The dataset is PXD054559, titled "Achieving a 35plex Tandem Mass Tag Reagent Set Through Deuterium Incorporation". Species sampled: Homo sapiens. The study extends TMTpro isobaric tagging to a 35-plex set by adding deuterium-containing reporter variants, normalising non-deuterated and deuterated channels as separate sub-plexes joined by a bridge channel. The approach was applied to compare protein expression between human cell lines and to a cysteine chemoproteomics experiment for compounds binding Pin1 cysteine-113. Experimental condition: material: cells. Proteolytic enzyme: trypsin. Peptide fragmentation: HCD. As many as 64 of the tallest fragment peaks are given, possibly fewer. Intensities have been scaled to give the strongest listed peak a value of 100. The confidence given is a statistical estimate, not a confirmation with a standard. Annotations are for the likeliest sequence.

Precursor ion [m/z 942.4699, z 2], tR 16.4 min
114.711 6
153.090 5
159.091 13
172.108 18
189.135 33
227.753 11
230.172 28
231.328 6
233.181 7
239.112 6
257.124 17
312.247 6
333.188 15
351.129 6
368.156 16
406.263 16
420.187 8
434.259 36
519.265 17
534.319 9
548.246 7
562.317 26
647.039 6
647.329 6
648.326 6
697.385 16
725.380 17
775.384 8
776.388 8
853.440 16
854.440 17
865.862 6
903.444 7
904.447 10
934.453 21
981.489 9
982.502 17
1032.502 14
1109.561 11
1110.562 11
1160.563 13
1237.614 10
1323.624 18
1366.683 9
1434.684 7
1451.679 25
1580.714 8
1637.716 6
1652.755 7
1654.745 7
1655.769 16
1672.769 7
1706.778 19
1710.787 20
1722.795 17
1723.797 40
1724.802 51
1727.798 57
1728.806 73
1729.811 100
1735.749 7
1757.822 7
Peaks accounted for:
159.091	W immonium
172.108	y1-NH3
189.135	y1
333.188	y3
406.263	a1
420.187	int. QYQ
434.259	b1
519.265	y4
534.319	a2
548.246	int. QYQQ
562.317	b2
647.329	y5
697.385	a3
725.380	b3
775.384	y6
853.440	b4
903.444	y7
981.489	b5
1109.561	b6
1110.562	b6+i
1237.614	b7
Interpretation: (+304.21)-EQYQQQQQWGSR(+14.02)
Estimated confidence: strong
Modified residues: a TMTpro tag on the N-terminus and methylation on R12; Chemical formula: C75[13C]7H123N23[15N]2O26; Calculated mass: 1882.9247 Da; Bond coverage: 10 of 11; Protein match: Heterogeneous nuclear ribonucleoprotein D0 (HNRNPD, Q14103); Protein positions: 261-272; Measured neutral mass: 1882.925 Da; Order not shown by the fragments: G10-S11